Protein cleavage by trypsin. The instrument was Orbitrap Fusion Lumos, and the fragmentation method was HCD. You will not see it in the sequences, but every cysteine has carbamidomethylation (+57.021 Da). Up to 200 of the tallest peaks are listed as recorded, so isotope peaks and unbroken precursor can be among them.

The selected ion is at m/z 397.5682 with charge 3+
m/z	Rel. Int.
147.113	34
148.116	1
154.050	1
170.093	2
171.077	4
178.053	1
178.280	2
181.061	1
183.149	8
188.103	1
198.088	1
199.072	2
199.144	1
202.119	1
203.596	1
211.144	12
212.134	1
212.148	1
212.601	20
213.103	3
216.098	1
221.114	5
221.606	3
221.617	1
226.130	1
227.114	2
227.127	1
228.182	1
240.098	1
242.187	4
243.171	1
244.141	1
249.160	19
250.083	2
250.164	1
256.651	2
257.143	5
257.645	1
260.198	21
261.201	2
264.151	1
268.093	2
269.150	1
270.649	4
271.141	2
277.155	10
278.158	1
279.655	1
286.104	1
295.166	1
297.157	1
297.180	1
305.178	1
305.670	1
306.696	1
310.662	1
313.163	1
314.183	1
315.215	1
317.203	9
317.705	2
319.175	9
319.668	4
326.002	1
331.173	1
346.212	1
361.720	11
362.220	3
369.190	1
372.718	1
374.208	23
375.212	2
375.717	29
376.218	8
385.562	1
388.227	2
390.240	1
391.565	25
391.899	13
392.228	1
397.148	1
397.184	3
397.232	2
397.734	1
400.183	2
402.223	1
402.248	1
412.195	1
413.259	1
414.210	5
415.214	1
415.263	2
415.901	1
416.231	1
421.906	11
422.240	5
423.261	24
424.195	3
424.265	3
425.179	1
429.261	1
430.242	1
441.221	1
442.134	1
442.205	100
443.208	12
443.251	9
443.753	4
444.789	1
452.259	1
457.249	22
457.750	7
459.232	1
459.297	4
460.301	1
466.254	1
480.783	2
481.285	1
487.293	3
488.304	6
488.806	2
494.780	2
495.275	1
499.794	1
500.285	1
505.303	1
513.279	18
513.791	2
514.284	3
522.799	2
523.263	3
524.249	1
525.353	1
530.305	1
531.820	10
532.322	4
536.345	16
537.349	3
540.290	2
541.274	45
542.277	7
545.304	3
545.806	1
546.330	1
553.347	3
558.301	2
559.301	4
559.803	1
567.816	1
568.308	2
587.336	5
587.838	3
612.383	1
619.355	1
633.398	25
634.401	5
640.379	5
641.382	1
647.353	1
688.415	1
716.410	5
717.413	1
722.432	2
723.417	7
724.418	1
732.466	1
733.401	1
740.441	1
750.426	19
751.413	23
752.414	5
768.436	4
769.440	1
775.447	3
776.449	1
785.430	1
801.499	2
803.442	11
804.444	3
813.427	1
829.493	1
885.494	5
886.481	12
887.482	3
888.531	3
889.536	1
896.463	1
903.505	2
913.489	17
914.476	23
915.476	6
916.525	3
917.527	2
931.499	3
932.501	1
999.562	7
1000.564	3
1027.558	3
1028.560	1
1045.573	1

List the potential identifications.
QSSRVPLYIK [firm]

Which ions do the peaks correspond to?
147.11 y1, 148.12 y1 M+1, 183.15 internal PL-CO, 188.10 a2, 198.09 b2-H2O, 199.07 b2-NH3, 211.14 internal PL, 212.13 y3++, 212.15 internal PL M+1, 216.10 b2, 221.11 b4-H2O++, 221.61 b4-NH3++, 221.62 b4-H2O++ M+1, 226.13 internal SR-H2O, 242.19 y2-H2O, 243.17 y2-NH3, 244.14 internal SR, 249.16 internal LY-CO, 250.16 internal LY-CO M+1, 260.20 y2, 261.20 y2 M+1, 270.65 b5-H2O++, 271.14 b5-NH3++, 277.16 internal LY, 278.16 internal LY M+1, 279.66 b5++, 286.10 b3-NH3, 313.16 internal SSR-H2O, 317.20 y5++, 317.71 y5++ M+1, 319.18 b6-H2O++, 319.67 b6-NH3++, 331.17 internal SSR, 374.21 internal PLY, 375.21 internal PLY M+1, 375.72 b7-H2O++, 376.22 b7-H2O++ M+1, 390.24 internal LYI, 391.57 p-H2O+++, 391.90 p-H2O+++ M+1, 423.26 y3, 424.27 y3 M+1, 430.24 internal SSRV, 441.22 b4-H2O, 442.21 b4-NH3, 443.21 b4-NH3 M+1, 444.79 y7++, 457.25 b8-H2O++, 457.75 b8-H2O++ M+1, 459.23 b4, 466.25 b8++, 487.29 internal PLYI, 488.30 y8++, 488.81 y8++ M+1, 513.79 b9-H2O++, 522.80 b9++, 530.31 a5, 531.82 y9++, 532.32 y9++ M+1, 536.35 y4, 537.35 y4 M+1, 540.29 b5-H2O, 541.27 b5-NH3, 542.28 b5-NH3 M+1, 558.30 b5, 633.40 y5, 634.40 y5 M+1, 732.47 y6, 740.44 a7, 750.43 b7-H2O, 751.41 b7-NH3, 752.41 b7-NH3 M+1, 768.44 b7, 769.44 b7 M+1, 903.51 a8, 913.49 b8-H2O, 914.48 b8-NH3, 915.48 b8-NH3 M+1, 931.50 b8, 932.50 b8 M+1, 1027.56 b9-NH3, 1028.56 b9-NH3 M+1

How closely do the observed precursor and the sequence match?
Calc. m/z 397.5679, error +0.7 ppm.

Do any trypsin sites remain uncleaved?
1, on the C-terminal side of R4.

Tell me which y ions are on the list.
y1, y2, y3, y4, y5, y6, y7, y8 and y9.

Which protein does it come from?
Cadherin-6 (CDH6, P55285, Homo sapiens), residues 468 to 477; it is shared, with other genes numbering 1.